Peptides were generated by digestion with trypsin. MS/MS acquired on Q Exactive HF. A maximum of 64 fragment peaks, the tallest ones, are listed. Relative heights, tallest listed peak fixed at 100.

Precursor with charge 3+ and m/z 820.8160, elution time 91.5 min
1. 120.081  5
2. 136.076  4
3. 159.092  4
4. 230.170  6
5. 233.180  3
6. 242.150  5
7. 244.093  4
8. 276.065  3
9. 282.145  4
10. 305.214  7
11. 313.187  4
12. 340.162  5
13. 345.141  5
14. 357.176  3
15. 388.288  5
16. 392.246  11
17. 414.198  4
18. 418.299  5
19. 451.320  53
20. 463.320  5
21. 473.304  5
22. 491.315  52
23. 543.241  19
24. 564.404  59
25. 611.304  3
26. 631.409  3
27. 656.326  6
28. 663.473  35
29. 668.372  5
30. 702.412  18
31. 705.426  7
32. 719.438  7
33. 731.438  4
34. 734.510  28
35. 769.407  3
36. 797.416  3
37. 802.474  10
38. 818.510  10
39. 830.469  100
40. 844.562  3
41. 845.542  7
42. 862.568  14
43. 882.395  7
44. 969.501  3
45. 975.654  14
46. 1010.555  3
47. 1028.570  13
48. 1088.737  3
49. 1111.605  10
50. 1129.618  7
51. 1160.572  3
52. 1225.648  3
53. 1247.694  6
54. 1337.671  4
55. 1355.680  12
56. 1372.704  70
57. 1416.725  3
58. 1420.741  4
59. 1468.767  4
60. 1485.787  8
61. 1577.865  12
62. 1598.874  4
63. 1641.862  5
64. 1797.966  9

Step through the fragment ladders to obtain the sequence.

Since the precursor at m/z 820.8160 has charge 3+, its neutral mass is 2459.426 Da.

Take water plus a proton (19.018) as the start and read the y series from the C-terminus:
y1 451.320: +432.302 = K(+304.21)
y2 564.404: +113.084 = L/I
y3 663.473: +99.069 = V
y4 734.510: +71.037 = A
y5 862.568: +128.058 = Q
y6 975.654: +113.086 = L/I
y7 1088.737: +113.083 = L/I
Remaining mass between the last y ion and MH+: 1371.70 = an unread stretch

b series (read from the N-terminus; start 1.007, a proton):
b1 392.246: +391.239 = S with the terminal +304.21
b2 491.315: +99.069 = V
b4 702.412: +211.097 = a mass that would fit N + P
b5 830.469: +128.057 = Q
b7 1028.570: +198.101 = a mass that would fit P + T
b8 1129.618: +101.048 = T
b10 1372.704: +243.086 = a mass that would fit D + Q, or E + N, or G + W
b11 1485.787: +113.083 = L/I
b12 1598.874: +113.087 = L/I
b14 1797.966: +199.092 = a mass that would fit A + Q
What remains between the final b ion and the whole peptide (MH+, less water)? 644.46 = an unread stretch

These steps get as far as [TMTpro]-SV<gap 211.097>Q<gap 198.101>T<gap 243.086>LLQAVLK[TMTpro], leaving the gaps open. Mass does not tell L from I, so L stands for either.

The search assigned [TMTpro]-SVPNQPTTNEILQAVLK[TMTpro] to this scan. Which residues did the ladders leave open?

Gap 211.097 -> PN (211.096)
Gap 198.101 -> PT (198.100)
Gap 243.086 -> NE (243.086)
Whole peptide: calculated 2459.424 Da, measured 2459.426.

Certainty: confident
Peak identities: 242.150 = int. LQ; 244.093 = int. NE; 305.214 = whole tag; 313.187 = int. LQA; 340.162 = int. PNQ; 345.141 = int. TNE; 357.176 = int. NEI; 392.246 = b1; 414.198 = int. PTTN; 451.320 = y1; 463.320 = a2; 473.304 = b2-H2O; 491.315 = b2; 543.241 = int. PTTNE; 564.404 = y2; 656.326 = int. PTTNEI; 663.473 = y3; 702.412 = b4; 734.510 = y4; 802.474 = a5; 830.469 = b5; 845.542 = y5-NH3; 862.568 = y5; 975.654 = y6; 1010.555 = b7-H2O; 1028.570 = b7; 1088.737 = y7; 1111.605 = b8-H2O; 1129.618 = b8; 1225.648 = b9-H2O; 1355.680 = b10-NH3; 1372.704 = b10; 1468.767 = b11-NH3; 1485.787 = b11; 1598.874 = b12; 1797.966 = b14